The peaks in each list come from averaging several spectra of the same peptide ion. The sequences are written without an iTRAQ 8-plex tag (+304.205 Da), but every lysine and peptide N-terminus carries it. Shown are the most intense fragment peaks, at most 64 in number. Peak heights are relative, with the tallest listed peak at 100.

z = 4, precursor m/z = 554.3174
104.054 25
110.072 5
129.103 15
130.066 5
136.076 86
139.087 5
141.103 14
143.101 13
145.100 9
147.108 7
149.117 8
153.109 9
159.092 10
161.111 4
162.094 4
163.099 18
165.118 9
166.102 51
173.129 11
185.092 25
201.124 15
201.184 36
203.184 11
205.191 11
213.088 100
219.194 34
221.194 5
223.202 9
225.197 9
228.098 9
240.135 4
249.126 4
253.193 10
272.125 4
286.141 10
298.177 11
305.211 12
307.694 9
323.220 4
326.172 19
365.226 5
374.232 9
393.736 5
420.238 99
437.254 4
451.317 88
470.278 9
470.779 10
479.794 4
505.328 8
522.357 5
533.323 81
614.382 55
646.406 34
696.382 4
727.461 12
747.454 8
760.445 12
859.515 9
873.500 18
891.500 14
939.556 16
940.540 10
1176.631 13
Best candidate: DILTGSIDGVPDIYK
Match confidence: high, 99%
Not ruled out: none close
Theoretical neutral mass: 2213.2405 Da
Protein match: Galactofuranose-binding protein YtfQ (ytfQ, P39325)
Protein positions: 241-255
Organism: Escherichia coli
Order taken from the database: G5-S6, I7-G9, P11-D12
Peak labels: imm. Y = 136.076, internal SI-CO = 173.129, internal PD-CO = 185.092, internal SI = 201.124, internal PD = 213.088, internal DGV = 272.125, internal IDG = 286.141, cleaved tag = 305.211, y2++ = 307.694, internal PDI = 326.172, b1 = 420.238, y1 = 451.317, y5++ = 470.278, y5++ M+1 = 470.779, a2 = 505.328, b2 = 533.323, y2 = 614.382, b3 = 646.406, y3 = 727.461, b4 = 747.454, b6-H2O = 873.500, b6 = 891.500, b9 = 1176.631

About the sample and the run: Sample: Escherichia coli. Acquired with HCD fragmentation.